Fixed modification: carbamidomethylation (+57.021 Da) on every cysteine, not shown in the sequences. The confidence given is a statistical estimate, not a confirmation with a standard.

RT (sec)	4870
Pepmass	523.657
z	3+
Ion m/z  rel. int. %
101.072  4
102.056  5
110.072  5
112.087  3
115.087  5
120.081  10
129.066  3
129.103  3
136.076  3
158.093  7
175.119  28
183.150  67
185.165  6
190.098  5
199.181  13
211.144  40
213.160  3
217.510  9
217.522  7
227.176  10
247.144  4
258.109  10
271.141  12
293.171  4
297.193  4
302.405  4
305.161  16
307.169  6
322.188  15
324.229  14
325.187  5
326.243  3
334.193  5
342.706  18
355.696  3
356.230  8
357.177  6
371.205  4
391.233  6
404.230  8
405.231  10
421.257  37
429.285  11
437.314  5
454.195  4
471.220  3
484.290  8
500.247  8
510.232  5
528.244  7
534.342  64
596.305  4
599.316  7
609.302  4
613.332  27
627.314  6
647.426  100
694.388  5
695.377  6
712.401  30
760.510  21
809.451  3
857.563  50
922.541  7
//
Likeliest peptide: IK(+114.04)QEVPIIIVFR (confidence 99%)
Theoretical neutral mass: 1567.9450 Da
Explained intensity: 84%
Cleavages seen: 10 of 11
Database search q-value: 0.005
Protein: DNA-directed RNA polymerase II subunit RPB2 (POLR2B, P30876)
Specificity: one end was not made by the enzyme
Order not fixed by the main ion series: I1-K2
Peak assignments: imm(Q) (101.07), imm(E) (102.06), imm(R-NH3) (112.09), imm(F) (120.08), y1-NH3 (158.09), y1 (175.12), internal PI-CO (183.15), internal IV-CO (185.17), internal II-CO (199.18), internal PI (211.14), internal IV (213.16), internal II (227.18), internal VF (247.14), internal QE (258.11), y2-NH3 (305.16), b4²⁺ (307.17), y2 (322.19), internal PII (324.23), internal IIV (326.24), b2 (356.23), internal QEV (357.18), internal K(+114.04)Q (371.21), y3-NH3 (404.23), b6²⁺ (405.23), y3 (421.26), y7²⁺ (429.29), internal PIII (437.31), b3 (484.29), internal K(+114.04)QE (500.25), y4 (534.34), b4-NH3 (596.31), internal K(+114.04)QEV (599.32), b4 (613.33), y5 (647.43), b5-H2O (694.39), b5-NH3 (695.38), b5 (712.40), y6 (760.51), b6 (809.45), y7 (857.56), b7 (922.54)

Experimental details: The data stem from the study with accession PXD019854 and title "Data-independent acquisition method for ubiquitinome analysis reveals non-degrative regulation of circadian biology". The analysed material came from Homo sapiens. The study develops a data-independent acquisition workflow for antibody-enriched diGly (ubiquitin remnant) peptides and applies it to TNF signaling and the circadian ubiquitinome in human cell lines. Recorded for this sample: strain: U2OS; material: cells; treatment: MG132 (proteasome inhibitor); dose: 10 µM; time: 4 h; medium: DMEM with 10% fetal bovine serum; extract: diGly (K-ε-GG) antibody enrichment; fraction: pool P1. Digest: trypsin. Acquisition details: instrument Q Exactive, fragmentation HCD.